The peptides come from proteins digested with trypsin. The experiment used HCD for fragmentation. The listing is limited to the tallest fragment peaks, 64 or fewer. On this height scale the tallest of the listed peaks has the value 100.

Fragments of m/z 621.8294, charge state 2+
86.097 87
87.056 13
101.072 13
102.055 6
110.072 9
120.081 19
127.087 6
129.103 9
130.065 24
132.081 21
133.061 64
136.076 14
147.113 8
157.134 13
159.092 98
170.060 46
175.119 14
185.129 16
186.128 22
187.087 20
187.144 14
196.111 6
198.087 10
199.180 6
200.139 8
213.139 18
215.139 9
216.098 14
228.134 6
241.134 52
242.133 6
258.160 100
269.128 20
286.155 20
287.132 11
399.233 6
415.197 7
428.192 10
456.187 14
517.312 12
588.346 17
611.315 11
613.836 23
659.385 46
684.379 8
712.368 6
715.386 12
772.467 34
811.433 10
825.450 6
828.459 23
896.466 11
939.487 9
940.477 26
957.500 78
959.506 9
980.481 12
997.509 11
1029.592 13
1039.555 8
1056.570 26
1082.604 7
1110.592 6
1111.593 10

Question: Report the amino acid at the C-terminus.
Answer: It is asparagine (N).

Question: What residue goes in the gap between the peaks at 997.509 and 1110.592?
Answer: The distance between the peaks is 113.083, which fits the residue mass of leucine or isoleucine (L/I), 113.084.

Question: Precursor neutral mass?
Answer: Neutral mass: 1241.644 Da; formula: (m/z − 1.00728) × 2.

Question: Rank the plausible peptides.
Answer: WVEIRPDTLN (99%)

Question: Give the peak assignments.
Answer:
86.097: imm(L/I)
87.056: imm(N)
102.055: imm(E)
133.061: y1
159.092: imm(W)
187.144: internal-TL-CO
215.139: internal-TL
228.134: y2-H2O
258.160: a2
286.155: b2
399.233: internal-EIR
415.197: b3
684.379: b5
715.386: y6
811.433: y7-NH3
828.459: y7
896.466: b7
939.487: y8-H2O
940.477: y8-NH3
957.500: y8
980.481: b8-NH3
997.509: b8
1039.555: y9-NH3
1056.570: y9
1082.604: a9
1110.592: b9

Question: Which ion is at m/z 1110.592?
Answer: The peak at m/z 1110.592 is assigned to b9, which represents the first 9 residues (WVEIRPDTL), charge 1+.

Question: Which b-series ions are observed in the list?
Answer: b2, b3, b5, b7, b8 and b9.

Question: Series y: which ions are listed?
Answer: y1, y6, y7, y8 and y9.